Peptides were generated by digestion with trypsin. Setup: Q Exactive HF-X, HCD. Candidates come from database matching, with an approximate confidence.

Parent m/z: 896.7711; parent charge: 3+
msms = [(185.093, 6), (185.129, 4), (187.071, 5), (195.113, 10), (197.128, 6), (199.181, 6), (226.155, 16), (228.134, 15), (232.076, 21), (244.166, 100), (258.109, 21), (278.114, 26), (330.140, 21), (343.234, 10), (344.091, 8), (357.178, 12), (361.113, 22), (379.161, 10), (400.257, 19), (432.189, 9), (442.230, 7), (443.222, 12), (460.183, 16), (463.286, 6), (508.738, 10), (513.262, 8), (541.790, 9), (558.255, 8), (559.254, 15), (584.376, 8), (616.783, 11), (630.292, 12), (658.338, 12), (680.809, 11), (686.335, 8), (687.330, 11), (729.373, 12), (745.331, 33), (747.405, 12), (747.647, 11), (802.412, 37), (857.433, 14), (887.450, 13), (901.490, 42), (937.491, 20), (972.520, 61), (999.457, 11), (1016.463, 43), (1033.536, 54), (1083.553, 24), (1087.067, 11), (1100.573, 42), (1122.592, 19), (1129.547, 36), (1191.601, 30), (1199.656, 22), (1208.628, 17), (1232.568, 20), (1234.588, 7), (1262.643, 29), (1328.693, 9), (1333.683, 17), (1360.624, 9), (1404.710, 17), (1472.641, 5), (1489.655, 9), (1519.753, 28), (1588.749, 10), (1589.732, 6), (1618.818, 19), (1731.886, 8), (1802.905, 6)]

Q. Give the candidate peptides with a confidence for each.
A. NSQLDKNSEICQEVQAVCDALGVPK, probability 99%

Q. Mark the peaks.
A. 244.17 -> y2, 972.52 -> y10, 1016.46 -> b9, 901.49 -> y9, 1100.57 -> y11, 802.41 -> y8, 1129.55 -> b10, 745.33 -> b13++, 1083.55 -> y11-NH3, 1199.66 -> y12, 258.11 -> int. QE, 330.14 -> b3, 232.08 -> int. CQ, 1232.57 -> b11, 400.26 -> y4, 226.16 -> y2-H2O, 460.18 -> int. CQEV, 228.13 -> int. VQ, 357.18 -> int. QLD, 443.22 -> b4, 999.46 -> b9-NH3, 616.78 -> b11++, 680.81 -> b12++, 508.74 -> b9++, 343.23 -> y3, 1588.75 -> b14, 1328.69 -> y13, 541.79 -> y11-H2O++, 1489.66 -> b13, 1360.62 -> b12, 686.34 -> b6, 558.26 -> b5, 584.38 -> y6, 197.13 -> int. VP, 1472.64 -> b13-NH3, 187.07 -> int. DA, 185.13 -> int. AL

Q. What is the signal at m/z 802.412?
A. You are looking at y8 at m/z 802.412, which corresponds to the last 8 residues (CDALGVPK), charge 1+.

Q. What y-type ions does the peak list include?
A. y2, y3, y4, y6, y8, y9, y10, y11, y12 and y13.

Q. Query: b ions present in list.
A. b3, b4, b5, b6, b9, b10, b11, b12, b13 and b14.